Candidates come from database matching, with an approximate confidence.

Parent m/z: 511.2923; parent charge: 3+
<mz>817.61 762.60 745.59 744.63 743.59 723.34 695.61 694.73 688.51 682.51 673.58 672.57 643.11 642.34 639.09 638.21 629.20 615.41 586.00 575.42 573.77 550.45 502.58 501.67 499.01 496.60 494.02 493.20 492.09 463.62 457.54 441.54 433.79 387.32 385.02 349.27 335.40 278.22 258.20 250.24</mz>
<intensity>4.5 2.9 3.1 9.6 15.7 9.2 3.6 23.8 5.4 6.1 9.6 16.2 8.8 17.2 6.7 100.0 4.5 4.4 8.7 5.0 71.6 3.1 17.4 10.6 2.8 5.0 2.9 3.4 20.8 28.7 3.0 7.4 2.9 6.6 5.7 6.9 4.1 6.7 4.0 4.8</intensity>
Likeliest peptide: SGLEYTIVRPAGLR
Estimated probability: 99%
Elemental formula: C68H114N20O20 | Precursor mass error: +2.1 ppm | Matched intensity: 60% | Cleavages seen: 7 of 13 | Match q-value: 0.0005 | Precursor neutral mass: 1530.855 Da | Residues the ladder does not order: V8-R14
Identified fragments: 385.02 y(7)(2+) | 441.54 y(8)(2+) +I | 492.09 y(9)(2+) +T | 573.77 y(10)(2+) +Y | 638.21 y(11)(2+) +E | 694.73 y(12)(2+) +L | 463.62 y(12)(3+) | 723.34 y(13)(2+) +G | 258.20 b(3) +SGL | 387.32 b(4) +E | 501.67 b(9)-18(2+) or b(9)-17(2+)

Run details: This one is from Selaginella moellendorffii. Experimental condition: run type: fraction series; material: green tissue; extract: native protein extract, size exclusion chromatography; fraction: SEC fraction 23. Proteolysis was carried out with trypsin. Acquisition was done on Orbitrap Fusion Lumos. Fragment m/z values are accurate only to about 0.5.